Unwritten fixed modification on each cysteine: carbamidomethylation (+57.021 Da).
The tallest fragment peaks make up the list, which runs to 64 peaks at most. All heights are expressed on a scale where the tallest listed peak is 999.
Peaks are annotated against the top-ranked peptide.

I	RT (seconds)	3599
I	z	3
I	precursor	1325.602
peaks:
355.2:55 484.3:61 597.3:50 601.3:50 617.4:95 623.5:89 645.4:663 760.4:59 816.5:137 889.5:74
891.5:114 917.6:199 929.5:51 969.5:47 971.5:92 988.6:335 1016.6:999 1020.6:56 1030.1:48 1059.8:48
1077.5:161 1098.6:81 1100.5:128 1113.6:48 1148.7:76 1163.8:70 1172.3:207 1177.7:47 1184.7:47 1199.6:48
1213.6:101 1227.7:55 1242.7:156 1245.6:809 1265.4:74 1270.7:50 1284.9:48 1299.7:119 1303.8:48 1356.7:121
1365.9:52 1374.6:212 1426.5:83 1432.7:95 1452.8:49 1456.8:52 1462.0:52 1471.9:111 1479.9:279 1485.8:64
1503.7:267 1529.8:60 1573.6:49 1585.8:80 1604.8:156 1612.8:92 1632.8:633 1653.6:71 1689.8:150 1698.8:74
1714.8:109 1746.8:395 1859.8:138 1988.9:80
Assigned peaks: 623.5 (y11^2+) | 645.4 (y5) | 760.4 (y6) | 889.5 (a7) | 891.5 (y7) | 917.6 (b7) | 929.5 (b16^2+) | 988.6 (a8) | 1016.6 (b8) | 1020.6 (y8) | 1059.8 (y19^2+) | 1077.5 (y9) | 1113.6 (b9) | 1148.7 (y10) | 1172.3 (b21^2+ or y21^2+) | 1242.7 (b10) | 1245.6 (y11) | 1299.7 (b11) | 1356.7 (b12) | 1365.9 (b24^2+) | 1374.6 (y12) | 1503.7 (y13) | 1529.8 (y28^2+) | 1604.8 (a14) | 1632.8 (y14) | 1689.8 (y15) | 1746.8 (y16) | 1859.8 (y17) | 1988.9 (y18)
Sequence: SLPNRYWVPEGGFEPQEELGGEEEPAGEMDPEMLR (confidence 0.99)
Molecular formula: C173H256N44O60S2
Bond coverage: 21 of 34
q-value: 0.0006
Measured neutral mass: 3973.784 Da

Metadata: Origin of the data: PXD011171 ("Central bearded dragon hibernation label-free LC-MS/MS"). The specimen is from Pogona vitticeps. The protease here was trypsin. Measured on Orbitrap Fusion Lumos. MS2 resolution: low (0.5 m/z tolerance).